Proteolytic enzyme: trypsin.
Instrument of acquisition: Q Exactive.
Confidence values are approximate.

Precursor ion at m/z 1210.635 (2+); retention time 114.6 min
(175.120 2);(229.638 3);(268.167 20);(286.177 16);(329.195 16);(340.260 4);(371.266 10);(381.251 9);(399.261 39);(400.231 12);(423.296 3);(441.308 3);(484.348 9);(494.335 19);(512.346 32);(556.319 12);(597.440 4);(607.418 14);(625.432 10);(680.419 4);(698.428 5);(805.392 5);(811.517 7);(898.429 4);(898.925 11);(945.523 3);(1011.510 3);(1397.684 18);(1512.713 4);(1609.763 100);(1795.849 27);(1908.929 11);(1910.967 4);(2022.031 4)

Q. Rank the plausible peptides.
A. ATLILLWPDGHEEIFEGVAPGR (secure, 99%)

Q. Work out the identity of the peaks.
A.
175.120,y1
268.167,b3-H2O
286.177,b3
329.195,y3
340.260,int LIL
371.266,a4
381.251,b4-H2O
399.261,b4
400.231,y4
441.308,int TLIL
484.348,a5
494.335,b5-H2O
512.346,b5
556.319,y6
597.440,a6
607.418,b6-H2O
625.432,b6
805.392,y15++
811.517,b7
898.429,y16++
945.523,y9
1011.510,y18++
1397.684,y13
1512.713,y14
1609.763,y15
1795.849,y16
1908.929,y17
2022.031,y18

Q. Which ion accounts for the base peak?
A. m/z 1609.763, ion y15, the last 15 residues (PDGHEEIFEGVAPGR), charge 1+.